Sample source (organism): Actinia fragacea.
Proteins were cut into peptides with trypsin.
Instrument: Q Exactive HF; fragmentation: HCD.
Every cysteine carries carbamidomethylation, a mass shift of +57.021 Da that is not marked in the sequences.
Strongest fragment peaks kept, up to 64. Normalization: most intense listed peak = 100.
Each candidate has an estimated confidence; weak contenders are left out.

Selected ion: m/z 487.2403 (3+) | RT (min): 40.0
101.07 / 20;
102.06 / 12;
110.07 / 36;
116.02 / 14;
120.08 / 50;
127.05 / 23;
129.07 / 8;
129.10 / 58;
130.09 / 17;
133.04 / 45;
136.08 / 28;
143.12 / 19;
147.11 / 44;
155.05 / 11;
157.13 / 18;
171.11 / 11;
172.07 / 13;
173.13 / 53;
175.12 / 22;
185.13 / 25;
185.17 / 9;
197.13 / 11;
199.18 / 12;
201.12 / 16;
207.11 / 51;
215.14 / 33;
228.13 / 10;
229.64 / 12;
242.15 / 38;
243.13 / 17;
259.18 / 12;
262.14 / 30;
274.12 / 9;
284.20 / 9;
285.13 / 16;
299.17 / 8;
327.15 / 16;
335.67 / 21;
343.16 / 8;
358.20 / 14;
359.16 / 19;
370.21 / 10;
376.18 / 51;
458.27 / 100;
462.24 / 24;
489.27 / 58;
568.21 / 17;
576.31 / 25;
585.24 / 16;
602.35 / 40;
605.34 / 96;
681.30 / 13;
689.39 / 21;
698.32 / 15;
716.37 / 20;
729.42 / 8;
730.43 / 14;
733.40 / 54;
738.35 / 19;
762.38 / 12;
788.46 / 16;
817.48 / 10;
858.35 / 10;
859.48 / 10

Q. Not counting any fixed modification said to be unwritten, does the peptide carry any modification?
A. Nope.

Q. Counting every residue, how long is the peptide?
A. Peptide length = 12 residues.

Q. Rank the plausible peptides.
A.
#1 GNFHELCLLNDK [99%]

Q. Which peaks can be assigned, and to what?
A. 147.11 [y1]; 262.14 [y2]; 376.18 [y3]; 489.27 [y4]; 602.35 [y5]; 762.38 [y6]; 172.07 [b2]; 585.24 [b5]; 698.32 [b6]; 858.35 [b7]; 129.10 [y1-H2O]; 130.09 [y1-NH3]; 359.16 [y3-NH3]; 155.05 [b2-NH3]; 568.21 [b5-NH3]; 681.30 [b6-NH3]; 343.16 [internal-LND]; 102.06 [imm. E]; 110.07 [imm. H]; 120.08 [imm. F]; 133.04 [imm. C(cam)]